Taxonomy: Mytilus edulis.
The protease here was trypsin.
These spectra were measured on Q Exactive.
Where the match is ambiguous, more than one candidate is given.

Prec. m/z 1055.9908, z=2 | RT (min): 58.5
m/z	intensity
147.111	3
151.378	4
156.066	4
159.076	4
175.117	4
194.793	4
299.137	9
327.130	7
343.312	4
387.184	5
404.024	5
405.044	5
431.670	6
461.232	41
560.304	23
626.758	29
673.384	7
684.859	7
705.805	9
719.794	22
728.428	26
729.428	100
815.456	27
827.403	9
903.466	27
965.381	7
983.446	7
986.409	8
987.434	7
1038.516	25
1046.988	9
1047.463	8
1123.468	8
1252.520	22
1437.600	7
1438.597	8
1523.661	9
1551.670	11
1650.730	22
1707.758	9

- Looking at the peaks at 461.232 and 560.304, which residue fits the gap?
  Taking the difference yields 99.072, in agreement with valine (V), residue mass 99.068.

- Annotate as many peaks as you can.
  147.111 → y1
159.076 → a2
387.184 → y3-NH3
461.232 → y4
560.304 → y5
626.758 → b12(2+)
673.384 → y6
719.794 → b13(2+)
827.403 → y14(2+)
986.409 → b10
1046.988 → prec-H2O(2+)
1047.463 → prec-NH3(2+)
1123.468 → b11
1252.520 → b12
1438.597 → b13
1551.670 → b14
1650.730 → b15
1707.758 → b16

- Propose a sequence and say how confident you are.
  {"GEGVDEGRGEHEWIVGQEK": "99%"}

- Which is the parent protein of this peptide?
  EHD1 (MEDL_62611, A0A8S3UZJ1), residues 389 to 407.

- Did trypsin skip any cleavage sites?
  1 left uncut: after R8.